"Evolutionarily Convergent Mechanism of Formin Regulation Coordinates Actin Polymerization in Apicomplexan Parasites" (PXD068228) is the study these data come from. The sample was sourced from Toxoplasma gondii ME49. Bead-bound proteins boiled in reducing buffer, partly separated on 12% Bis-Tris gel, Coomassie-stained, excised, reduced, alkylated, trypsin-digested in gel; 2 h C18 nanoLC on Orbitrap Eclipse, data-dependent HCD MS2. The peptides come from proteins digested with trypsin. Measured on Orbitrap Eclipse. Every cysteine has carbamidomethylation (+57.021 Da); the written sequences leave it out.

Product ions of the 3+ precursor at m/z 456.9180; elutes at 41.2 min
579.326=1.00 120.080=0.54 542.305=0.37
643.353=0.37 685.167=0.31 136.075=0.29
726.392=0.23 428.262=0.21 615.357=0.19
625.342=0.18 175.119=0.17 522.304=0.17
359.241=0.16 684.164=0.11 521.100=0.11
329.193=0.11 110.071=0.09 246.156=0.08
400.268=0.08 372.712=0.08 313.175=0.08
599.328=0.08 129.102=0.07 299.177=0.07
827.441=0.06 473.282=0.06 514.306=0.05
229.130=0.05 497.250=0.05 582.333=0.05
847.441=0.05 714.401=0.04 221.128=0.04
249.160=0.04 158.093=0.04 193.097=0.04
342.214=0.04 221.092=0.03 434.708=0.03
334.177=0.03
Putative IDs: {"RATVNTFGYIAR": 0.99}
Mods: none | Calculated mass: 1367.7310 Da | Error: +0.9 ppm | Matched intensity: 78% | Cleavages seen: 9 of 11 | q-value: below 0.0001 | Stretches of unproven order: R1-T3
Explained peaks: 579.326 [y5]; 120.080 [imm(F)]; 542.305 [b5]; 643.353 [b6]; 136.075 [imm(Y)]; 726.392 [y6]; 428.262 [b4]; 615.357 [a6]; 625.342 [b6-H2O]; 175.119 [y1]; 522.304 [y4]; 359.241 [y3]; 329.193 [b3]; 246.156 [y2]; 400.268 [a4]; 313.175 [b6-H2O^2+]; 827.441 [y7]; 229.130 [y2-NH3]; 847.441 [b8]; 158.093 [y1-NH3]; 193.097 [int GY-CO]; 342.214 [y3-NH3]; 221.092 [int GY]; 334.177 [int GYI]